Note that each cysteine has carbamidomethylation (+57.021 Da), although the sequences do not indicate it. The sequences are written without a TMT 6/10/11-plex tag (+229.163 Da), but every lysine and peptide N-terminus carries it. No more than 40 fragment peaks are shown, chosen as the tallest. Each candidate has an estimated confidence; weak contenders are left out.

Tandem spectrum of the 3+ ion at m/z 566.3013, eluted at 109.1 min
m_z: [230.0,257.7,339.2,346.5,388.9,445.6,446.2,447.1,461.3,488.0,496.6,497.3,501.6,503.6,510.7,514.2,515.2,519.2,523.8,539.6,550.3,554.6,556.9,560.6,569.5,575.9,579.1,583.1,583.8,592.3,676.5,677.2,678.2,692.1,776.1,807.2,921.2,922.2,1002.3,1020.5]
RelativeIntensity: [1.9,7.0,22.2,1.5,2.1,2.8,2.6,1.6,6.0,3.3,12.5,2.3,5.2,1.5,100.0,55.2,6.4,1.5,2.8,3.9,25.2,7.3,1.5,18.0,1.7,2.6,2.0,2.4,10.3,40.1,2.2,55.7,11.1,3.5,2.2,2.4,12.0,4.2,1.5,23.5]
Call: WYLDNVYPELR, probability 0.99
PTMs: only the fixed ones
Monoisotopic mass: 1695.8823 Da
Explained intensity: 81%
Bonds covered: 5 of 10
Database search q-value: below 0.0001
Protein match: Polypeptide N-acetylgalactosaminyltransferase 2 (Galnt2, Q6PB93)
Position in protein: 427-437
Organism: Mus musculus
Order not fixed by the main ion series: W1-L3, P8-R11
Ions assigned: b6^2+ 510.7, y5 677.2, y4 514.2, b7^2+ 592.3, b6 1020.5, y5^2+ 339.2, precursor-18^3+ 560.6, b5 921.2, y5 isotope 678.2, y4^2+ 257.7, y4 isotope 515.2, b5^2+ 461.3, b6-18^2+ 501.6, b5 isotope 922.2, b3 692.1, y7^2+ 445.6, b4 807.2, b7-18^2+ 583.1, y6 776.1, y6^2+ 388.9

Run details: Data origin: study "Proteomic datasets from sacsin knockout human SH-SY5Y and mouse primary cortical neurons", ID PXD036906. Organism of origin: Mus musculus. enzyme=trypsin. The spectra were recorded with CID fragmentation. Fragment m/z values are accurate only to about 0.5.